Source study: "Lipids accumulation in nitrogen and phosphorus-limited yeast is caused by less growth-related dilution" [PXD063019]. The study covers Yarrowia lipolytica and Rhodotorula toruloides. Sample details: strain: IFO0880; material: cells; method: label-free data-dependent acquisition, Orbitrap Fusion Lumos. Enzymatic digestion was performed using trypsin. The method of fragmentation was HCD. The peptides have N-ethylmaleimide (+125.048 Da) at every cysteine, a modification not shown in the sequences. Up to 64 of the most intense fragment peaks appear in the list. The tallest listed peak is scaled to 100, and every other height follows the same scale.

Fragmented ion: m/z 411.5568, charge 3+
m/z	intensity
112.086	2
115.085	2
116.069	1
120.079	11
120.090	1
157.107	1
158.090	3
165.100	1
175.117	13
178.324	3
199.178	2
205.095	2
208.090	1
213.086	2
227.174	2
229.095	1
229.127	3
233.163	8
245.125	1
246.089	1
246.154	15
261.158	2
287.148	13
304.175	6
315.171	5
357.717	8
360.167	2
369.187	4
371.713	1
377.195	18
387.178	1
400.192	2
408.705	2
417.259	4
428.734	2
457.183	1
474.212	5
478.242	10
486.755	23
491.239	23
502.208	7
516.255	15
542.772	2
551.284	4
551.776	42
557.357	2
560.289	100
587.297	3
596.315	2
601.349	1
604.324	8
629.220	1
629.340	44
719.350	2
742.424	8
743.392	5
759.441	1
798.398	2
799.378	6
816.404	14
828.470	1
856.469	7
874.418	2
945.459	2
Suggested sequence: LFRPDLNMAR - 99%
Share of listed intensity explained: 86%; Bond coverage: 9 of 9; Neutral mass: 1231.649 Da; Stretches of unproven order: none
Ions assigned: 112.086 is imm(R-17) | 120.079 is imm(F) | 157.107 is y1-18 | 158.090 is y1-17 | 175.117 is y1 | 213.086 is int PD | 229.127 is y2-17 | 233.163 is a2 | 246.089 is int NM | 246.154 is y2 | 261.158 is b2 | 304.175 is int FR | 315.171 is b5^2 | 360.167 is y3-17 | 369.187 is int RPD | 371.713 is b6^2 | 377.195 is y3 | 400.192 is y7-17^2 | 408.705 is y7^2 | 417.259 is b3 | 428.734 is b7^2 | 474.212 is y4-17 | 478.242 is y8-17^2 | 486.755 is y8^2 | 491.239 is y4 | 516.255 is int FRPD | 551.284 is y9-18^2 | 551.776 is y9-17^2 | 560.289 is y9^2 | 587.297 is y5-17 | 601.349 is a5 | 604.324 is y5 | 629.340 is b5 | 719.350 is y6 | 742.424 is b6 | 798.398 is y7-18 | 799.378 is y7-17 | 816.404 is y7 | 828.470 is a7 | 856.469 is b7